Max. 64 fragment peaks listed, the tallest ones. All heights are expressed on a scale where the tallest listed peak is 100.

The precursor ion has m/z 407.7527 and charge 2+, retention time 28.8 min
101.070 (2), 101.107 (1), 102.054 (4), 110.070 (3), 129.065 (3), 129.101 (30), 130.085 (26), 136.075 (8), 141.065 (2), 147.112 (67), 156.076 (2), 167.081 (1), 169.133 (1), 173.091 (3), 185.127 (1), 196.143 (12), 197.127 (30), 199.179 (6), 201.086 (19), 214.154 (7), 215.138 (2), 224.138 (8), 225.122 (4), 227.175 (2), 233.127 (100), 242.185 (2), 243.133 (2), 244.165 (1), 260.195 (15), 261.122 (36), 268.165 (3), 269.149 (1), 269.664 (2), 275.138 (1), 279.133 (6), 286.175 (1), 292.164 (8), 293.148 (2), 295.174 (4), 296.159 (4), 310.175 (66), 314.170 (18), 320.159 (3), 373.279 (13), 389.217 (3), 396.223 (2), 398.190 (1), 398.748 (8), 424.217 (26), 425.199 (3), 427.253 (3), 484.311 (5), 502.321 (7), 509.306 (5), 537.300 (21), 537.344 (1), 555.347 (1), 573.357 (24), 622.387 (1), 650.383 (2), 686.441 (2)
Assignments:
147.112  y1 +K
260.195  y2 +I
373.279  y3 +L
502.321  y4 +E
573.357  y5 +A
686.441  y6 +L
129.101  y1-H2O
130.085  y1-NH3
242.185  y2-H2O
484.311  y4-H2O
555.347  y5-H2O
224.138  b2-H2O
225.122  b2-NH3
295.174  b3-H2O
296.159  b3-NH3
424.217  b4-H2O
425.199  b4-NH3
537.300  b5-H2O
650.383  b6-H2O
101.070  a1
214.154  a2
398.748  precursor-H2O++
314.170  int(LAE)
427.253  int(LAEL)
101.107  immonium K
102.054  immonium E
Peptide candidates:
1. QLAELIK | 35%
2. QLAEILK | 30%
3. QIAELLK | 30%
I/L variants: identical fragment masses.
Neutral mass: 813.491 Da

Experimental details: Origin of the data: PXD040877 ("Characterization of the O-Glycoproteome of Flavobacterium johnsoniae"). The analysed material came from Flavobacterium johnsoniae UW101. Experimental condition: strain: UW101; material: soluble fraction; extract: SDS-PAGE gel bands, trypsin digest. The protein sample was treated with trypsin for digestion. Analysis was carried out on Orbitrap Fusion Lumos.